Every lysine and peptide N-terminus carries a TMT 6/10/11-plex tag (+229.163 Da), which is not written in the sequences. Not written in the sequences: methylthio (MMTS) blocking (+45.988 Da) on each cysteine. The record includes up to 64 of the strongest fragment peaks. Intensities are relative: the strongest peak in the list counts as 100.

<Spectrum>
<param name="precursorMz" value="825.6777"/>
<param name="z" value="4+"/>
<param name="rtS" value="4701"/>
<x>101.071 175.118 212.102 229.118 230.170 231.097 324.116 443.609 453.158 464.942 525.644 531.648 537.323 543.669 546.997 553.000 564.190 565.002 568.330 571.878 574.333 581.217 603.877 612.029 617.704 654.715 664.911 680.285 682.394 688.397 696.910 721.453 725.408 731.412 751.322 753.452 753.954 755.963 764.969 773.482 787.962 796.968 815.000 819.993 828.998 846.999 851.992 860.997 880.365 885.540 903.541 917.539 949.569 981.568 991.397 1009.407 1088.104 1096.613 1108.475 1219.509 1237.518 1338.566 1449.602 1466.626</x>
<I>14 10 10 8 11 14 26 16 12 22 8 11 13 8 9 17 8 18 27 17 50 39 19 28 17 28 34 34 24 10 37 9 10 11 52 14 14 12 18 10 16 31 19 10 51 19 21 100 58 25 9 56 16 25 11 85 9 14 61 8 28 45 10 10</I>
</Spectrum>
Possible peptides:
* KKM(+15.99)DADLSQLQTEVEEAVQECR | 99%
Matched intensity: 73% | Cleavages seen: 18 of 21 | Protein: Myosin-7 (Myh7, Q91Z83) | Taxon: Mus musculus | Order not shown by the fragments: K1-M3, A5-D6
Peaks accounted for:
860.997  b9^2
1009.407  y8
1108.475  y9
880.365  y7
917.539  b10^2
751.322  y6
574.333  b9^3
1338.566  y11
581.217  y4
696.910  b6^2
680.285  y5
796.968  b8^2
654.715  b11^3
1237.518  y10
612.029  b10^3
324.116  y2
981.568  b11^2
464.942  b6^3
851.992  b9-H2O^2
603.877  b4^2
553.000  y19^4
787.962  b8-H2O^2
1096.613  b13^2
753.954  b7^2 M+1
231.097  TE internal
101.071  imm. Q
753.452  b7^2
453.158  y3
230.170  cleaved tag
991.397  y8-H2O
531.648  b8^3
731.412  b13^3
688.397  b12^3
1466.626  y12
1449.602  y12-NH3
175.118  y1
1088.104  b13-NH3^2
1219.509  y10-H2O
564.190  y4-NH3
229.118  DL internal

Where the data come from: This sample is of Mus musculus origin. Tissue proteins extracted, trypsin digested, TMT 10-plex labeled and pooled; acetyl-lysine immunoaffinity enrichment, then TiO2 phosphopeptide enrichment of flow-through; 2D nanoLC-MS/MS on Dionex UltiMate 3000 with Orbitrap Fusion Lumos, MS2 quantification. Conditions of this sample: strain: C57BL/6J; material: quadriceps muscle; extract: TiO2 phosphopeptide enrichment (acetyl-lysine flow-through); sex: female; mixed groups: young, aged, aged + Corylin, pooled reference. Proteolysis was carried out with trypsin. The measurements were made on Orbitrap Fusion Lumos.